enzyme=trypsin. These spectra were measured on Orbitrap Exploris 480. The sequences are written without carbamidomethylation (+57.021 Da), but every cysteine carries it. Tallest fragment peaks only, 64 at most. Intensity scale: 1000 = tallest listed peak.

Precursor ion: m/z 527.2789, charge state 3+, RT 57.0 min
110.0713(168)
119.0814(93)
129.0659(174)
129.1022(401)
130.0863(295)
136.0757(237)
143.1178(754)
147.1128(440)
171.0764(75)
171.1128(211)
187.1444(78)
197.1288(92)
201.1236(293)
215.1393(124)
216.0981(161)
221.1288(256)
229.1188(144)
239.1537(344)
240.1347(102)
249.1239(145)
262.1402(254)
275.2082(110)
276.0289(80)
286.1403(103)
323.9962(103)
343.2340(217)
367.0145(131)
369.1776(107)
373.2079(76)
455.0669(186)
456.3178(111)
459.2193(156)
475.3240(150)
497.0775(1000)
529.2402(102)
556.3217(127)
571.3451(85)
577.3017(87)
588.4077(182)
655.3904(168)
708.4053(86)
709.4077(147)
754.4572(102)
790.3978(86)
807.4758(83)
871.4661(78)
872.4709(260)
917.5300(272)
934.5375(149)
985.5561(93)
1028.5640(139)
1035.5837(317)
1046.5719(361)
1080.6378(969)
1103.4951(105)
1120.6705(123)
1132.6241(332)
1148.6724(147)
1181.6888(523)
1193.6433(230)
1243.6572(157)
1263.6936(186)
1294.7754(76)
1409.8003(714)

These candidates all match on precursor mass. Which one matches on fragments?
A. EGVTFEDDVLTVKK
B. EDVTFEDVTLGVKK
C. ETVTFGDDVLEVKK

Option A: EGVTFEDDVLTVKK. b and y ions that find a matching peak: 8 for A, 2 for B and 2 for C.

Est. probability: 99%
Peak assignments:
129.10 → y(1)-H2O
130.09 → y(1)-NH3
147.11 → y(1)
275.21 → y(2)
286.14 → b(3)
369.18 → b(4)-H2O
475.32 → y(4)
588.41 → y(5)
917.53 → y(8)
1028.56 → y(9)-H2O
1046.57 → y(9)
1193.64 → y(10)